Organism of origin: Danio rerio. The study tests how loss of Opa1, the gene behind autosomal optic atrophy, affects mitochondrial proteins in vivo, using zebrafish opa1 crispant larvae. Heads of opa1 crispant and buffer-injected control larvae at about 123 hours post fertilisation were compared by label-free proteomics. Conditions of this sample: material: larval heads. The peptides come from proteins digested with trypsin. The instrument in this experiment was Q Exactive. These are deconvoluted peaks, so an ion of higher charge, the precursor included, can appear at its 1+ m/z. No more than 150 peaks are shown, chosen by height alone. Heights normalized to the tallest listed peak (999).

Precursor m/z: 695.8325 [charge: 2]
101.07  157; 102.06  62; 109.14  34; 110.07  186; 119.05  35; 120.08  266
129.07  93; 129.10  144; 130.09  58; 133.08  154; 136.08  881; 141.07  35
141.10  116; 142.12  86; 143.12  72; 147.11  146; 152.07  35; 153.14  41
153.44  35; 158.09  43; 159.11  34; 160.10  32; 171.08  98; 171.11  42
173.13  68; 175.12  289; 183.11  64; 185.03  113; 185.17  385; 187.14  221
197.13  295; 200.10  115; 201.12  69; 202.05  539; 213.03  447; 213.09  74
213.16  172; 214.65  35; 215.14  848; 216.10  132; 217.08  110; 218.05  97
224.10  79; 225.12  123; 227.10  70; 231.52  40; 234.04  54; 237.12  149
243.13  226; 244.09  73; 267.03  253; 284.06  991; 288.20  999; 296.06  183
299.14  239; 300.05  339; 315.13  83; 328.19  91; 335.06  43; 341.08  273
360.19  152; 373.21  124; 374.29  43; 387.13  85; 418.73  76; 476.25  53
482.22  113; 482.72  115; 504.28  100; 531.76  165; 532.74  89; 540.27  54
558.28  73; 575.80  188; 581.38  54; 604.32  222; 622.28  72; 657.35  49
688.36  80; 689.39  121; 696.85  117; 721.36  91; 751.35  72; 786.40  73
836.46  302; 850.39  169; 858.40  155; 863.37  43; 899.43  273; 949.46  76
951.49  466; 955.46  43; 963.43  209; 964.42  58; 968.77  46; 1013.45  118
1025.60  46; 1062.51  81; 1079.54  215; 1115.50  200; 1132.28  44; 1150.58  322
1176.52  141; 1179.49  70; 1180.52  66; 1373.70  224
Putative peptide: ITYYEVEM(ox)QAK
Certainty: very strong, 99%
Modifications: oxidation on M8
Chemical formula: C62H95N13O21S
Intensity explained: 22%
Bonds covered: 6 of 10
Taxon: Danio rerio
Measured neutral mass: 1389.650 Da
Fragment ions: y1 = 147.11, y5 = 622.28, y6 = 721.36, y7 = 850.39, y8 = 1013.45, y9 = 1176.52, b2 = 215.14, y1-H2O = 129.10, y1-NH3 = 130.09, y2-NH3 = 201.12, y6-CH4SO = 657.35, y7-CH4SO = 786.40, y8-CH4SO = 949.46, b2-H2O = 197.13, b3-H2O = 360.19, a2 = 187.14, imm Q = 101.07, imm E = 102.06, imm Y = 136.08